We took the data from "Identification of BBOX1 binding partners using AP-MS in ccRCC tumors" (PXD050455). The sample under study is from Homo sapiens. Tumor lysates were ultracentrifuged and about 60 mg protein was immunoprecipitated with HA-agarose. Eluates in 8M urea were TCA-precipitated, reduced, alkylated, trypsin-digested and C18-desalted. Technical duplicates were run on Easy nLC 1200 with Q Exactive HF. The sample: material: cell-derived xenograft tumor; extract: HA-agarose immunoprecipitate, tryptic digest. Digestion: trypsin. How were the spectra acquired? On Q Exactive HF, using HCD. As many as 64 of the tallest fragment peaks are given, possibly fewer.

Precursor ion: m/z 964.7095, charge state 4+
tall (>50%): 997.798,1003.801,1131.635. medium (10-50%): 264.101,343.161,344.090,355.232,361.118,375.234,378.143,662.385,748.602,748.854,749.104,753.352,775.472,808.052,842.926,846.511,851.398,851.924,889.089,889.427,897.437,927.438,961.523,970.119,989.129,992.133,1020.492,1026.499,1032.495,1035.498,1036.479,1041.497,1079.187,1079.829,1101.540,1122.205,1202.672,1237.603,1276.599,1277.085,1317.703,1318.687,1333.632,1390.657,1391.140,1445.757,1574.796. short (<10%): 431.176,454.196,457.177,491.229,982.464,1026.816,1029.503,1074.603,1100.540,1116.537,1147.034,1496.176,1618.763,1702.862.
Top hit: SIDDLEEKVAHAKEEN(+0.98)LSM(+15.99)HQMLDQTLLELNNM, possible, 50%; SIDDLEEKVAHAKEENLSM(+15.99)HQ(+0.98)MLDQTLLELNNM, unlikely, 20%; SIDDLEEKVAHAKEENLSM(+15.99)HQMLDQTLLELNNM picked at isotope +1, unlikely, 10%; something else, unlikely, 20%
Assignments (best match): 264.101 = y(2), 361.118 = y(3)-NH3, 378.143 = y(3), 431.176 = b(4), 491.229 = y(4), 808.052 = b(21)+++, 889.427 = b(23)+++, 1029.503 = b(9), 1100.540 = b(10), 1101.540 = b(10) 13C, 1237.603 = b(11), 1277.085 = b(22)++, 1333.632 = b(23)++, 1391.140 = b(24)++, 1618.763 = b(28)++